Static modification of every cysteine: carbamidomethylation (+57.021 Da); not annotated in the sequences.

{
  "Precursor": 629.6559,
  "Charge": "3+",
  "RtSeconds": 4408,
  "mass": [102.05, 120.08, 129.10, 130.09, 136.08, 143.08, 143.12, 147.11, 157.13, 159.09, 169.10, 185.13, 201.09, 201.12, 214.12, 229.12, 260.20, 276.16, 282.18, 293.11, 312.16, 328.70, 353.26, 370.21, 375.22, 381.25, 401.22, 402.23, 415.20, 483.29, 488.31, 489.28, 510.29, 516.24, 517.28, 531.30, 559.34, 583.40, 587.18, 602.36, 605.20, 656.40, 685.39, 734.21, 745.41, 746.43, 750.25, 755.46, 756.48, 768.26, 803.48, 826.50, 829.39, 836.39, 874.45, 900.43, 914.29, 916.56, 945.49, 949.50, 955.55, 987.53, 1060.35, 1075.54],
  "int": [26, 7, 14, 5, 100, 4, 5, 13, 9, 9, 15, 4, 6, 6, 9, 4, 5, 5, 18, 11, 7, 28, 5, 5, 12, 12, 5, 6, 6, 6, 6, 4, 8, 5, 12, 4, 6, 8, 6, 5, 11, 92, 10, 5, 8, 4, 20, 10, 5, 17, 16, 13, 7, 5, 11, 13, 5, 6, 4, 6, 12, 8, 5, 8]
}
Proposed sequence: SWDRVNAALENEEIIK
Est. probability: 0.90
Modifications: none
Molecular formula: C82H131N23O28
Calculated mass: 1885.9534 Da
Precursor error: -4.0 ppm
Bonds covered: 6 of 15
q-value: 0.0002
Observed mass: 1885.946 Da
Marked peaks: immonium E = 102.05; y1-H2O = 129.10; y1-NH3 = 130.09; y1 = 147.11; immonium W = 159.09; y2 = 260.20; b7^2+ = 415.20; y6 = 745.41; b7 = 829.39; y7 = 874.45; b8 = 900.43; y8 = 987.53
Likely interfering peptide: ESCNNYYEAVPAIVEK (3+), giving y3 = 375.22; y5 = 559.34; b5 = 605.20; y6 = 656.40; y7 = 755.46; b6 = 768.26; y8 = 826.50; y9 = 955.55

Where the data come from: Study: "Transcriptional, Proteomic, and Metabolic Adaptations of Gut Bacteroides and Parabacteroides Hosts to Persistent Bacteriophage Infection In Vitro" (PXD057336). Protease: trypsin. How were the spectra acquired? On Orbitrap Exploris 480, using HCD.